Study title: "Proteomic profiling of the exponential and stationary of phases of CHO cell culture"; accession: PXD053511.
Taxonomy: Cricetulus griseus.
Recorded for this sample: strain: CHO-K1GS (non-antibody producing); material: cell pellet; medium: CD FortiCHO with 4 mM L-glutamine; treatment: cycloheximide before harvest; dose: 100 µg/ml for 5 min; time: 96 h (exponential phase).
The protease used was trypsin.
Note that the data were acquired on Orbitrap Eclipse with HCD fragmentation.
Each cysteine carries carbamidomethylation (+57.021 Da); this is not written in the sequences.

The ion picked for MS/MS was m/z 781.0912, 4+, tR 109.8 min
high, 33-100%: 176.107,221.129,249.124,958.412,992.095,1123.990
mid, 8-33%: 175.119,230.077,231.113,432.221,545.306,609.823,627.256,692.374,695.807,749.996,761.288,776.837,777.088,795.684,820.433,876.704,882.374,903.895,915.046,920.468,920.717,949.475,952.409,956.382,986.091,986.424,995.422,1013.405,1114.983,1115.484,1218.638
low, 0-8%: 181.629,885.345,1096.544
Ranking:
1. FTLDCTHPVEDGIMDAANFEQFLQER + a calcium ion in place of two protons (+37.947 Da) (site open) (0.90)
Protein: Large ribosomal subunit protein eL22 (Rpl22, A0A3L7IA10) | Species: Cricetulus griseus | Measured neutral mass: 3120.336 Da
Fragment matches:
y1	175.119
a2	221.129
b2-H2O	231.113
b2	249.124
y3	432.221
y4	545.306
y5	692.374
precursor-NH3^4+	776.837
precursor-NH3^4+ 13C	777.088
y6	820.433
y22^3+	882.374
b15^2+	885.345
y15^2+	903.895
y23^3+	920.717
y7	949.475
y16-H2O^2+	952.409
b17^2+	956.382
y24^3+	958.412
y25^3+	992.095
b18^2+	1013.405
y8	1096.544
y19-H2O^2+	1114.983
y19-NH3^2+	1115.484
y19^2+	1123.990